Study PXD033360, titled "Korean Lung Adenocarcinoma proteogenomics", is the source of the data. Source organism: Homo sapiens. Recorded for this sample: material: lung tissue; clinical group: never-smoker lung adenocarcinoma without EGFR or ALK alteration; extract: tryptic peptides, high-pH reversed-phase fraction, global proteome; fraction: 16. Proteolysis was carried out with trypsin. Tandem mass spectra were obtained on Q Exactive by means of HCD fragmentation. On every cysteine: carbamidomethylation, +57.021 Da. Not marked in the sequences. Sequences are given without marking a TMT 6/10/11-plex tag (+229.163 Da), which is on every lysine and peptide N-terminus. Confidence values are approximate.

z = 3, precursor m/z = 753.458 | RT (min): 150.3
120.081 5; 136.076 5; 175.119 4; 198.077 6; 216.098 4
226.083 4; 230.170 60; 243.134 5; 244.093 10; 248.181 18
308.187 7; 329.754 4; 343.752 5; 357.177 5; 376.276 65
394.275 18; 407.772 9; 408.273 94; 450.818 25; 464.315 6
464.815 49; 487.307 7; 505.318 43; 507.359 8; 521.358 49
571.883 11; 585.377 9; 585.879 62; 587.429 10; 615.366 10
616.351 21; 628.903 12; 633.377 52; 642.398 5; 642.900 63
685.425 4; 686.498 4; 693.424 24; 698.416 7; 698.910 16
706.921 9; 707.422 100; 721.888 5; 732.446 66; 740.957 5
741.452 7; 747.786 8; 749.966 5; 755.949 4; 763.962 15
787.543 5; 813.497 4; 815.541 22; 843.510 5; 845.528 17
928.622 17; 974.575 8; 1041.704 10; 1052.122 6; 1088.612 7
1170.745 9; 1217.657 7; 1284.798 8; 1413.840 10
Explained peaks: y1 376.276 | y2 505.318 | y3 633.377 | y4 732.446 | y5 845.528 | y6 974.575 | y7 1088.612 | y8 1217.657 | b1 587.429 | b2 686.498 | b2^2 343.752 | b3 815.541 | b3^2 408.273 | b4 928.622 | b4^2 464.815 | b5 1041.704 | b5^2 521.358 | b6 1170.745 | b6^2 585.879 | b7 1284.798 | b7^2 642.900 | b8 1413.840 | b8^2 707.422 | b9^2 763.962 | b10^2 813.497 | y2-H2O 487.307 | y3-H2O 615.366 | y3-NH3 616.351 | y3-H2O^2 308.187 | b8-H2O^2 698.416 | b8-NH3^2 698.910 | a3 787.543 | p-NH3^3 747.786 | internal EN-CO 216.098 | internal EN-H2O 226.083 | internal EI 243.134 | internal EN 244.093 | internal LEN 357.177 | whole tag 230.170
Candidates:
1. KVEILENEIVQEK 0.99
Modifications: only the fixed ones | Molecular formula: C93[13C]12H179N20[15N]3O30 | Monoisotopic mass: 2257.3502 Da | Intensity explained: 81% | Cleavages seen: 12 of 12 | Protein's organism: Homo sapiens | Measured neutral mass: 2257.352 Da